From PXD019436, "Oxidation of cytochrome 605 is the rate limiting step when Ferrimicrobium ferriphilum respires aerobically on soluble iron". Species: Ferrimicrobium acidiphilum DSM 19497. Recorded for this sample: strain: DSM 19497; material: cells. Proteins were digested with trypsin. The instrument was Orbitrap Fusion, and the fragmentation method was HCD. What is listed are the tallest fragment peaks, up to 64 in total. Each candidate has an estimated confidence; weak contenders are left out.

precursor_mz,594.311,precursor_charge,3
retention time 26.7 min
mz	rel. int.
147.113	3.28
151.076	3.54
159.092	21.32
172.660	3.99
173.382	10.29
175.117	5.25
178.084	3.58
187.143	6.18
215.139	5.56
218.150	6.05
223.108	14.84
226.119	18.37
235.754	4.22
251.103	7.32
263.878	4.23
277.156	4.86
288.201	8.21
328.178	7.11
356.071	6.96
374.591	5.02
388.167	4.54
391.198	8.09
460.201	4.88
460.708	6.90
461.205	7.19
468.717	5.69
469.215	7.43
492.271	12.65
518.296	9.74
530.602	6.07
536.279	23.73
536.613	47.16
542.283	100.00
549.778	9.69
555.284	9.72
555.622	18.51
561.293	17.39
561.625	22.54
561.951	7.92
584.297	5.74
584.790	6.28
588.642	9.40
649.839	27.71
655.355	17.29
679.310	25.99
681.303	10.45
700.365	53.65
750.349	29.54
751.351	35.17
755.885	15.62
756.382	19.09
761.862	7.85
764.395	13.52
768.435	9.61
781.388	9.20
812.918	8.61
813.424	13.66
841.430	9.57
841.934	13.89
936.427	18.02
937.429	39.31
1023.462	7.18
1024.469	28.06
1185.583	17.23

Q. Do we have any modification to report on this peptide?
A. Yes. Modification entry: deamidation on N8.

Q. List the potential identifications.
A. VGPQTISN(deam)SQLHTELR
Probability correct: 85%
Next best: VGPQTISNSQ(deam)LHTELR 10%

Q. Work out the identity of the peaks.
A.
y14^3 542.283
y12^2 700.365
y11^2 649.839
y13-NH3^2 isotope 756.382
y5 655.355
y10 1185.583
y13-NH3^2 755.885
y15^2 isotope 841.934
y14^2 isotope 813.424
y13^2 764.395
y8^2 492.271
y4 518.296
y9^2 549.778
y6 768.435
y15^2 841.430
parent-NH3^3 588.642
b8-NH3 781.388
y14^2 812.918
y2 288.201
y5^2 328.178
y10-NH3^2 584.790
y10-H2O^2 584.297
y1 175.117